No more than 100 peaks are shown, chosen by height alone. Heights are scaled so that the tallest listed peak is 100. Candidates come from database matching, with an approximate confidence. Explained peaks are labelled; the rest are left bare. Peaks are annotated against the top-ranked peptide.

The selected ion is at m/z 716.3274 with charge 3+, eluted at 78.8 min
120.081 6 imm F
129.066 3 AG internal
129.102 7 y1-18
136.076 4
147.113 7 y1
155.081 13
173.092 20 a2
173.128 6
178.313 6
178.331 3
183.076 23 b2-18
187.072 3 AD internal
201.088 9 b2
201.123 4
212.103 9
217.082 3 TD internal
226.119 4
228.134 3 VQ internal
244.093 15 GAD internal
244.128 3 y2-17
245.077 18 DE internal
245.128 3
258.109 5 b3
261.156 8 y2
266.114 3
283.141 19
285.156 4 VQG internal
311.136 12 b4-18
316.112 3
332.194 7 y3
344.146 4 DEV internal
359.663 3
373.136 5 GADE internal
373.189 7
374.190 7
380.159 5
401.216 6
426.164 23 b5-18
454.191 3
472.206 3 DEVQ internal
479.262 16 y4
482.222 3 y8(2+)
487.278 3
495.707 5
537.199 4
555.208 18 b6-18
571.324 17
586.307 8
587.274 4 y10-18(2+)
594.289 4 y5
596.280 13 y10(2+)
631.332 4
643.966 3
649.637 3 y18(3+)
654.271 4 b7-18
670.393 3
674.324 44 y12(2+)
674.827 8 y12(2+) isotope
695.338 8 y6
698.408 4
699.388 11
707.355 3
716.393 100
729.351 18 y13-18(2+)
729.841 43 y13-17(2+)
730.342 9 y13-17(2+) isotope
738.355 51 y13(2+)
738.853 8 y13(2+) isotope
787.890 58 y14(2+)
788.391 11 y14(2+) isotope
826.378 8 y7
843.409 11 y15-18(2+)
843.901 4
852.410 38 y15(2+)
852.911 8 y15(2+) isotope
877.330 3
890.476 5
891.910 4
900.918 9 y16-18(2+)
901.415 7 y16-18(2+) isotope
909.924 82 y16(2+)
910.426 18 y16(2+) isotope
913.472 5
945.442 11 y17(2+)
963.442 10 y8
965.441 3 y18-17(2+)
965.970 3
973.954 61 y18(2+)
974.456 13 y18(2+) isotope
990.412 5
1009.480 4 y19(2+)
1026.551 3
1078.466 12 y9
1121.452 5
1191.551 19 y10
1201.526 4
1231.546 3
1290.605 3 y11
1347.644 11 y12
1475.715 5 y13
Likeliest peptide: EAGADEVQGVLDHMTDFANK, 0.99
Modifications: none; Monoisotopic mass: 2145.9637 Da; Precursor mass error: -1.5 ppm; Backbone bonds with an ion: 19 of 19; Order not shown by the fragments: none

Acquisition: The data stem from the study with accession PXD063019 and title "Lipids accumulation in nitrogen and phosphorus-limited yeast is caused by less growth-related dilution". Species listed for the study: Yarrowia lipolytica and Rhodotorula toruloides. Recorded for this sample: strain: IFO0880; material: cells; method: label-free data-dependent acquisition, Orbitrap Fusion Lumos. Proteolysis: trypsin. The experiment used HCD for fragmentation.